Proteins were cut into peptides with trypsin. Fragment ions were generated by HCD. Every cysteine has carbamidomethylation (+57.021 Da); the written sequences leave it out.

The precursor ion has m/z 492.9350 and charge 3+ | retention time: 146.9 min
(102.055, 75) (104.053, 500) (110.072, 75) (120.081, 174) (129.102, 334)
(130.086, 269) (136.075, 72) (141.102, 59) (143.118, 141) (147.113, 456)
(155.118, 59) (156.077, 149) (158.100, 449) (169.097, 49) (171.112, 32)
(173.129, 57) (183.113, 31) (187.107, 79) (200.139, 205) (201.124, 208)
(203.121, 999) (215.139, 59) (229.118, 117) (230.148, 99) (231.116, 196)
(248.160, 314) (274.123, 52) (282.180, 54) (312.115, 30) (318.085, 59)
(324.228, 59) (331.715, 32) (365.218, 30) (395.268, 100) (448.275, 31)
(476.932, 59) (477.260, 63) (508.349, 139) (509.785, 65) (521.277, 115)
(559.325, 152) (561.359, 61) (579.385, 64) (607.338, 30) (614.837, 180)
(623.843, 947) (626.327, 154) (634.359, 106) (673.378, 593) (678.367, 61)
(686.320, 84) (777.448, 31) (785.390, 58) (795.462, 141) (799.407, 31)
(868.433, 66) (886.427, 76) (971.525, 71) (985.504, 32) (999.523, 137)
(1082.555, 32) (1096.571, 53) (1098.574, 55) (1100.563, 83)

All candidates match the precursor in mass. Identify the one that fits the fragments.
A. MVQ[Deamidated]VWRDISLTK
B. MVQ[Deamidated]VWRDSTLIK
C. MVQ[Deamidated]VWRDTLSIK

A
In terms of matched b and y ions, the counts are 9 for A, 7 for B and 7 for C.

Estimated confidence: near certain
Assignments:
* 203.12 = a2
* 623.84 = y10^2
* 673.38 = y11^2
* 104.05 = imm(M)
* 147.11 = y1
* 129.10 = y1-H2O
* 248.16 = y2
* 130.09 = y1-NH3
* 201.12 = int(IS)
* 231.12 = b2
* 614.84 = y10-H2O^2
* 559.33 = y9^2
* 229.12 = int(VQ[Deamidated])
* 230.15 = y2-H2O
* 509.79 = y8^2
* 561.36 = y5
* 215.14 = int(LT)
* 173.13 = int(IS-CO)
* 183.11 = int(IS-H2O)
* 448.28 = y4